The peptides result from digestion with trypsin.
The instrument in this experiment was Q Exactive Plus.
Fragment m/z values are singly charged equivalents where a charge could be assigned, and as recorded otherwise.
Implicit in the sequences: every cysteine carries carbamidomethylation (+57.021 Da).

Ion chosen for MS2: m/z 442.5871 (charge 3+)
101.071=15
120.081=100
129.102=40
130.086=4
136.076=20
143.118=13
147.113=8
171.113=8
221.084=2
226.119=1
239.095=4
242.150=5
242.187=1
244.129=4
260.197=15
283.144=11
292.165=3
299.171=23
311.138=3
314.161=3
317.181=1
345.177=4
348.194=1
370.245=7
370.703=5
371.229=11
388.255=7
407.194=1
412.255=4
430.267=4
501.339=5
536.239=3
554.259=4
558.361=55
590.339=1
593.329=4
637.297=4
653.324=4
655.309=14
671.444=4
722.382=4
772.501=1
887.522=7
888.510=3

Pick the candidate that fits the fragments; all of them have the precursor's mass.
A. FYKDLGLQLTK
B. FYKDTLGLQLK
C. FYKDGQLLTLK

B, that is, FYKDTLGLQLK.

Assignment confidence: 99%
Ion assignments: 147.113 = y1, 260.197 = y2, 388.255 = y3, 501.339 = y4, 558.361 = y5, 671.444 = y6, 887.522 = y8, 311.138 = b2, 554.259 = b4, 655.309 = b5, 129.102 = y1-H2O, 130.086 = y1-NH3, 242.187 = y2-H2O, 370.245 = y3-H2O, 371.229 = y3-NH3, 637.297 = b5-H2O, 283.144 = a2, 143.118 = internal LG-CO, 171.113 = internal LG, 242.150 = internal LQ, 244.129 = internal KD, 292.165 = internal YK, 299.171 = internal GLQ, 345.177 = internal KDT, 407.194 = internal YKD, 412.255 = internal LGLQ, 101.071 = Imm-Q, 120.081 = Imm-F, 136.076 = Imm-Y